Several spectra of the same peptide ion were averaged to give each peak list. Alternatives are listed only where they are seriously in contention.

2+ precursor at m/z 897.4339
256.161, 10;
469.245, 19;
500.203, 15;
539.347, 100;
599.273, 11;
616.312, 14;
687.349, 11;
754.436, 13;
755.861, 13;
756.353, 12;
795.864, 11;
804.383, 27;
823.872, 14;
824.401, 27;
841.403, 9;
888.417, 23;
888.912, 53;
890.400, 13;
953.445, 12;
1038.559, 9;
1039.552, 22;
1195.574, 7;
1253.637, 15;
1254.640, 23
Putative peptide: WPSEVELEHAFHQGK, secure
Chemical formula: C82H116N22O24 | Stretches of unproven order: S3-E4, E6-L7, H12-Q13, G14-K15
Peak annotations:
y4	469.25
b4	500.20
b5	599.27
y5	616.31
y6	687.35
y13^2+	755.86
y13^2+ isotope	756.35
b13^2+	795.86
y14^2+	804.38
y7	824.40
b7	841.40
parent-H2O^2+	888.42
parent-NH3^2+	888.91
y8	953.45
y10	1195.57

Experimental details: The origin of the sample is Zea mays. The spectra were recorded with CID fragmentation.